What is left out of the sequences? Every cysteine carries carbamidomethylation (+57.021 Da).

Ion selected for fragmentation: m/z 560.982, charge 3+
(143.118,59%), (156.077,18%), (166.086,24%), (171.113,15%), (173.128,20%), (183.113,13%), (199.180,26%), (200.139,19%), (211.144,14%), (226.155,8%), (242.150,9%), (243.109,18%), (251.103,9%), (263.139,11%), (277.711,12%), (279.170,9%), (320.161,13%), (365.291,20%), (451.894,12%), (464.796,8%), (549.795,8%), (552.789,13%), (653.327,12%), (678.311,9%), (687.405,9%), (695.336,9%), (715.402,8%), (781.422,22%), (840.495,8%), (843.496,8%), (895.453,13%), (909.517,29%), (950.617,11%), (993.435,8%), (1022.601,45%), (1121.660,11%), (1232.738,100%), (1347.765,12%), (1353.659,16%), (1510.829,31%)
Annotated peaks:
  653.327 y5
  781.422 y6
  909.517 y7
  1022.601 y8
  1232.738 y10
  1347.765 y11
  1510.829 y12
  171.113 b2
  143.118 a2
  211.144 int. PI
Likeliest peptide: GLYDPILKKRVDTY, probability 0.99
Formula: C78H125N19O22; Explained intensity: 48%; Backbone bonds with an ion: 7 of 13; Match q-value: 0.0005; Organism: Caenorhabditis elegans; Residues the ladder does not order: G1-L2, P5-I6, R10-Y14

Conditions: The sample was obtained from Caenorhabditis elegans. Recorded for this sample: strain: syp-4::ha(ie29); gfp::cosa-1(meIs8); genotype: HA-tagged SYP-4, GFP-tagged COSA-1; material: meiotic nuclei from germline; time: young adult (48 hours after L1); medium: peptone-enriched nematode growth medium with E. coli OP50; treatment: bait: anti-HA antibody (SYP-4::HA); extract: anti-HA immunoprecipitation, in-gel digestion. The digesting enzyme was chymotrypsin.